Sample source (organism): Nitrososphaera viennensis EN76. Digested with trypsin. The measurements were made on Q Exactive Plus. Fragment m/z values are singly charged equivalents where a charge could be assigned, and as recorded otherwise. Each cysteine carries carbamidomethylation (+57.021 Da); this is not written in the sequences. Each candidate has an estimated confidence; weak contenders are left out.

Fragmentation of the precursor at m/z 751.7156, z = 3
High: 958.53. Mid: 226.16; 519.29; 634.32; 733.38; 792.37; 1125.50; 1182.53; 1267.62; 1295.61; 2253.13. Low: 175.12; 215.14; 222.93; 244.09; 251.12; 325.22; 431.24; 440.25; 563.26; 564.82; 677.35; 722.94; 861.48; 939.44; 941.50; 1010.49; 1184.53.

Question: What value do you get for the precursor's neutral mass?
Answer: 2252.125 Da [(m/z − 1.00728) × 3].

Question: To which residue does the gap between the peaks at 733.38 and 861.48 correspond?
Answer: A difference of 128.10 is observed; it matches lysine (K), residue mass 128.09.

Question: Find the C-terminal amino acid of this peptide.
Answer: R, arginine.

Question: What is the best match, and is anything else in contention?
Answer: MFRIEDFADGLPKVDGSSIR
Match confidence: 0.99

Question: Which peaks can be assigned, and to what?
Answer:
| m/z | ion |
|---|---|
| 175.12 | y1 |
| 519.29 | y5 |
| 634.32 | y6 |
| 733.38 | y7 |
| 861.48 | y8 |
| 431.24 | y8++ |
| 958.53 | y9 |
| 564.82 | y11++ |
| 677.35 | b5 |
| 792.37 | b6 |
| 939.44 | b7 |
| 1125.50 | b9 |
| 563.26 | b9++ |
| 1182.53 | b10 |
| 1295.61 | b11 |
| 941.50 | y9-NH3 |
| 251.12 | a2 |
| 1267.62 | a11 |
| 2253.13 | parent |
| 226.16 | int(PK) |
| 244.09 | int(ADG) |
| 325.22 | int(PKV) |
| 440.25 | int(PKVD) |

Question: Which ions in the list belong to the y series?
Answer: y1, y5, y6, y7, y8, y9 and y11.

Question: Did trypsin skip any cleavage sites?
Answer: The count is 2, after R3 and K13.

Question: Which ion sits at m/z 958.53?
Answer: m/z 958.53 is assigned as y9, that is, the last 9 residues (PKVDGSSIR), charge 1+.

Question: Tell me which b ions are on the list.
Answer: b5, b6, b7, b9, b10 and b11.